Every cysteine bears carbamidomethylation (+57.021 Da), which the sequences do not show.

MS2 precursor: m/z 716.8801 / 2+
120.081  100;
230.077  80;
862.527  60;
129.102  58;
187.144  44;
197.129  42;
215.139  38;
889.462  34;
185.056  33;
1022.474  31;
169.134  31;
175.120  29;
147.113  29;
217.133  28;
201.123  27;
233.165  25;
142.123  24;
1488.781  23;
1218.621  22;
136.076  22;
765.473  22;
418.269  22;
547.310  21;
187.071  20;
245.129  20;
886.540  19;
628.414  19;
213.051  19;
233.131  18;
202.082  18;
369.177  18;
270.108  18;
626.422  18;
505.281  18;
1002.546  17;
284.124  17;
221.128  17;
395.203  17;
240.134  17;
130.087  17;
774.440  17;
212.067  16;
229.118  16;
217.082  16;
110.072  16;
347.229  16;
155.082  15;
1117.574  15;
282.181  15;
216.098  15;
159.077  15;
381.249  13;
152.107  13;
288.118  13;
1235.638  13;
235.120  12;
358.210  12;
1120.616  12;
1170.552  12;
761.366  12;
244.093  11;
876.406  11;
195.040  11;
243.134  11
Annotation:
147.113 → y1
347.229 → y3
418.269 → y4
547.310 → y5
774.440 → y7
889.462 → y8
1002.546 → y9
1117.574 → y10
1218.621 → y11
215.139 → b2
129.102 → y1-H2O
130.087 → y1-NH3
197.129 → b2-H2O
187.144 → a2
270.108 → internal EAS-H2O
288.118 → internal EAS
First choice: LTTDLDNIEASIK
Confidence: 0.99
Mods: none | Calculated monoisotopic mass: 1431.7457 Da | Explained intensity: 29% | From protein: procollagen-proline 4-dioxygenase (LOC118282117, A0A2H1V446) | Position in protein: 97-109 | Taxon: Spodoptera frugiperda | Residues the ladder does not order: L1-T2, N7-I8, S11-I12

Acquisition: Organisms in this study: Spodoptera frugiperda and Trichoplusia ni. Sample details: strain: Sf21; material: cells; extract: tryptic peptides, high pH reversed-phase prefractionated; method: MaxQuant Andromeda peak list, HCD FTMS. The protease here was trypsin. Peaks come from MaxQuant's processed lists, in which most multiply charged fragments are given as 1+.